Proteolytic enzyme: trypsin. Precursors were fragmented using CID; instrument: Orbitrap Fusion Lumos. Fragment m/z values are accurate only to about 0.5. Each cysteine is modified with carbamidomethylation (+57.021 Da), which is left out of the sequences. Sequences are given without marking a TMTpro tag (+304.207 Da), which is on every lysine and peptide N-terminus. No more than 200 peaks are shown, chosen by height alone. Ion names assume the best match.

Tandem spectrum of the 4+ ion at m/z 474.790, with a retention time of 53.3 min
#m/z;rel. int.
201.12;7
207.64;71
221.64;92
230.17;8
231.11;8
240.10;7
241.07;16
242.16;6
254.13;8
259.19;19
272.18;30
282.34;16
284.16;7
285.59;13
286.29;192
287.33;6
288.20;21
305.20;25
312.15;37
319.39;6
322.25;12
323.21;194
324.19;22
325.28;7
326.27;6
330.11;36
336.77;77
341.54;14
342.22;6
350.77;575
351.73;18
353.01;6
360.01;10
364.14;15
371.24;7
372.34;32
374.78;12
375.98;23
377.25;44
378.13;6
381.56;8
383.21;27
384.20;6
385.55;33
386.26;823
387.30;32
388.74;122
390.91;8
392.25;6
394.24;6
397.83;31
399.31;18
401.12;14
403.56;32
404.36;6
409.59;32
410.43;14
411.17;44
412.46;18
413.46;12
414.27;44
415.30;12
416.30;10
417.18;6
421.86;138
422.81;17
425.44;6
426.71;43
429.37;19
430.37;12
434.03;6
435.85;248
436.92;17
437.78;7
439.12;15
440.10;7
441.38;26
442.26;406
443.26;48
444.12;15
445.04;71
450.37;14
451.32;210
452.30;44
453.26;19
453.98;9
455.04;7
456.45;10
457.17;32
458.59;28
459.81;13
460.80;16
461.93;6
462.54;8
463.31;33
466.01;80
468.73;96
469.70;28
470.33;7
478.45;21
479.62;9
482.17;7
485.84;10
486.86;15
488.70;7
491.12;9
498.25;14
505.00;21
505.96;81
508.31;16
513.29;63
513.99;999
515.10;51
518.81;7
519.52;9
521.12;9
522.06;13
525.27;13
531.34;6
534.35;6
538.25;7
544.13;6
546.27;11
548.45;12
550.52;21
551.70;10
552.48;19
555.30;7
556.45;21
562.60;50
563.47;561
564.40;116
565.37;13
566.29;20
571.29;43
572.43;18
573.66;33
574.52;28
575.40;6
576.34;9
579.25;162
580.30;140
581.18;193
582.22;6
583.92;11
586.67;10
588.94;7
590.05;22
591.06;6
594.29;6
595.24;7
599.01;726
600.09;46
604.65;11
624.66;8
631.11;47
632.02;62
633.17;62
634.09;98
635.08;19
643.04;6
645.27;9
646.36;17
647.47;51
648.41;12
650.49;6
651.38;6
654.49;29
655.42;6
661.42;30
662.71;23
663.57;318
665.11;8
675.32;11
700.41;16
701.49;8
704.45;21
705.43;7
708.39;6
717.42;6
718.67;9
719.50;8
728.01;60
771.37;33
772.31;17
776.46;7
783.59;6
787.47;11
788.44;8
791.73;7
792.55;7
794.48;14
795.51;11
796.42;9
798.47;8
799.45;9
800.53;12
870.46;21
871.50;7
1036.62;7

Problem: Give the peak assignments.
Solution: 451.32 = y1, 563.47 = y4++, 599.01 = y5++, 663.57 = y6++, 728.01 = y7++, 442.26 = b1, 221.64 = b1++, 571.29 = b2, 286.29 = b2++, 350.77 = b3++, 771.37 = b4, 386.26 = b4++, 414.27 = a1, 443.26 = b1 M+1, 452.30 = y1 M+1, 572.43 = b2 M+1, 772.31 = b4 M+1

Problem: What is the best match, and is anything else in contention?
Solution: HEEALKEK
Reliability: confident

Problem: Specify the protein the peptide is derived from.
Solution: Radial spoke head 10 homolog B (Rsph10b, Q66HB5), residues 786 to 793 (other genes whose proteins hold it: 1).

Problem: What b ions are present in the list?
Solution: b1, b2, b3 and b4.